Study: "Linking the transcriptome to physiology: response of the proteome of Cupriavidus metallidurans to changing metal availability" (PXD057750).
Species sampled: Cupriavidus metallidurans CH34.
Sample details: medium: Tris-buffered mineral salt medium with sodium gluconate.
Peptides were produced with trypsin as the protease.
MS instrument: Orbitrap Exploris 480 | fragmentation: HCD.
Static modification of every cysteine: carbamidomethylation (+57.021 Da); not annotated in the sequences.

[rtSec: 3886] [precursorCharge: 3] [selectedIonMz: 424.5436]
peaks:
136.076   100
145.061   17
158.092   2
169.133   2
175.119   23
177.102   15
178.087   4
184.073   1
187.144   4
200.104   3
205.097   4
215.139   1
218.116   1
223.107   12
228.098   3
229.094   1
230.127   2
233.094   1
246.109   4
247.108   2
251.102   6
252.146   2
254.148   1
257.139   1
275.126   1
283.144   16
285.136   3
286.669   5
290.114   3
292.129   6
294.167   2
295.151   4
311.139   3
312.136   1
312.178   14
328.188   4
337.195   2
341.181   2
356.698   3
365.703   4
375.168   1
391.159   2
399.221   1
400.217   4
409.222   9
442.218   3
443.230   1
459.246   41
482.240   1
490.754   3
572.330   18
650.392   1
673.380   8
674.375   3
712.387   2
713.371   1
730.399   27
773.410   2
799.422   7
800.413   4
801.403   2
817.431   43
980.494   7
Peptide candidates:
* SGFYSGTIFHR - very strong
Mods: none; Monoisotopic mass: 1270.6095 Da; Intensity explained: 91%; Backbone bonds with an ion: 9 of 10; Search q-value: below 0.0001; Protein: Peptidyl-prolyl cis-trans isomerase (ppiA, Q1LPF7); Protein positions: 72-82; Protein's organism: Cupriavidus metallidurans; Precursor neutral mass: 1270.609 Da; Residues whose order the peaks leave open: S1-G2
Ion assignments: y1 175.119 | y2 312.178 | y3 459.246 | y3(2+) 230.127 | y4 572.330 | y4(2+) 286.669 | y5 673.380 | y5(2+) 337.195 | y6 730.399 | y6(2+) 365.703 | y7 817.431 | y7(2+) 409.222 | y8 980.494 | y8(2+) 490.754 | b2 145.061 | b3 292.129 | y1-NH3 158.092 | y2-H2O 294.167 | y2-NH3 295.151 | y3-NH3 442.218 | y5-H2O(2+) 328.188 | y6-H2O 712.387 | y6-NH3 713.371 | y6-H2O(2+) 356.698 | y7-H2O 799.422 | y7-H2O(2+) 400.217 | y8-NH3(2+) 482.240 | GF-CO internal 177.102 | TI-CO internal 187.144 | GF internal 205.097 | TI internal 215.139 | YS-CO internal 223.107 | SGT-H2O internal 228.098 | YS-H2O internal 233.094 | SGT internal 246.109 | YS internal 251.102 | FH-CO internal 257.139 | FY-CO internal 283.144 | FH internal 285.136 | FY internal 311.139 | Imm-Y 136.076